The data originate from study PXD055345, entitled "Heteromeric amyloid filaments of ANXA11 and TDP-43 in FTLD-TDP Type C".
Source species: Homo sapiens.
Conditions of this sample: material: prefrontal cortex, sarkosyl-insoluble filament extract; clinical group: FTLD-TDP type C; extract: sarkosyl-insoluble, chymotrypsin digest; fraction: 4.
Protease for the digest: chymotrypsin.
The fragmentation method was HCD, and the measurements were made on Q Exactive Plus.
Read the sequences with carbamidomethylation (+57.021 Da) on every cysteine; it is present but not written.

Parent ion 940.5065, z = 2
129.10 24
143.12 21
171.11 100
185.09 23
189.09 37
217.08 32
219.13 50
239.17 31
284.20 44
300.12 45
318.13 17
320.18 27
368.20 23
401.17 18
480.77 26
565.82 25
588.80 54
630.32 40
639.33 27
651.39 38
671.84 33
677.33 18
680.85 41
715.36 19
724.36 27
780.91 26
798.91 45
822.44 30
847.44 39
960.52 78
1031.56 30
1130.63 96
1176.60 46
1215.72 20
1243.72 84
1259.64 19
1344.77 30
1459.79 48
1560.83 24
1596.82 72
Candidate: VAIPNRPPDAVLTDTTSL
Assignment confidence: almost certain, 99%
PTMs: none; Precursor error: -3.5 ppm; Matched intensity: 69%; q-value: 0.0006; From protein: Peroxisomal multifunctional enzyme type 2 (HSD17B4, P51659); Precursor neutral mass: 1878.998 Da
Labelled peaks:
a2 143.12
b2 171.11
internal TS 189.09
internal TD 217.08
y2 219.13
b3 284.20
internal TDT-H2O 300.12
internal TDT 318.13
y3 320.18
internal PNR 368.20
b9^2 480.77
b11^2 565.82
b6 651.39
internal PNRPPD 677.33
y15^2 798.91
b16-H2O^2 822.44
b9 960.52
b10 1031.56
b11 1130.63
a12 1215.72
b12 1243.72
b13 1344.77
b14 1459.79
b15 1560.83
y15 1596.82